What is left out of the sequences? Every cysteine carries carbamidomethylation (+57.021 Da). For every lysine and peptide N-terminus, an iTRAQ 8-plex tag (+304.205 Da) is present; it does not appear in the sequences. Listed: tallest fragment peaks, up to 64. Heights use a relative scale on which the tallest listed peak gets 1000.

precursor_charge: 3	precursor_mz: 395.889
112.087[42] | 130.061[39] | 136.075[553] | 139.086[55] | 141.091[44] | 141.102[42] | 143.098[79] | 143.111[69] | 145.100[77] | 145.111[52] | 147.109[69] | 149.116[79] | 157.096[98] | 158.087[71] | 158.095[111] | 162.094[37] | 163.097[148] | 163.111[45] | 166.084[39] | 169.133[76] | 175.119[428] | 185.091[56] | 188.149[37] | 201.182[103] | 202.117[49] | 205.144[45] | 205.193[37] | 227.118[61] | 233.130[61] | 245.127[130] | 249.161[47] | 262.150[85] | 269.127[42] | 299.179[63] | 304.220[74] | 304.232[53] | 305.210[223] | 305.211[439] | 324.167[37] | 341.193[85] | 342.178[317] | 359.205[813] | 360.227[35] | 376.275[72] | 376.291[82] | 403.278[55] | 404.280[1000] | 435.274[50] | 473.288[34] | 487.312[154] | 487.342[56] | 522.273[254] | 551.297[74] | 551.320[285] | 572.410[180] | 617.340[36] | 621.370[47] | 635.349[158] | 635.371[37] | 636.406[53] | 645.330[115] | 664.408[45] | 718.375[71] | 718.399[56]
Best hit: VM[+15.9949]LYPSR - very high, 99%
Modified residues: oxidation on M2; Molecular formula: C46[13C]7H88N13[15N]O14S; Monoisotopic mass: 1184.6530 Da; Bonds covered: 6 of 6; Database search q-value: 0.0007; Neutral mass: 1184.645 Da; Stretches of unproven order: none
Peak identities: 112.09 (immonium R-NH3); 136.08 (immonium Y); 157.10 (int PS-CO); 158.10 (y(1)-NH3); 175.12 (y(1)); 185.09 (int PS); 245.13 (y(2)-NH3); 262.15 (y(2)); 305.21 (cleaved tag); 341.19 (y(3)-H2O); 342.18 (y(3)-NH3); 359.21 (y(3)); 376.29 (a(1)); 404.28 (b(1)); 522.27 (y(4)); 551.32 (b(2)); 617.34 (y(5)-H2O); 635.35 (y(5)); 636.41 (a(3)); 664.41 (b(3))

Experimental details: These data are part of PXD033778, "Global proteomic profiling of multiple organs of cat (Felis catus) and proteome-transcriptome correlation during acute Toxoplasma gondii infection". Source organism: Felis catus. Sample conditions: time: 7 days post-infection. Digestion protease: trypsin. Instrument: TripleTOF 5600.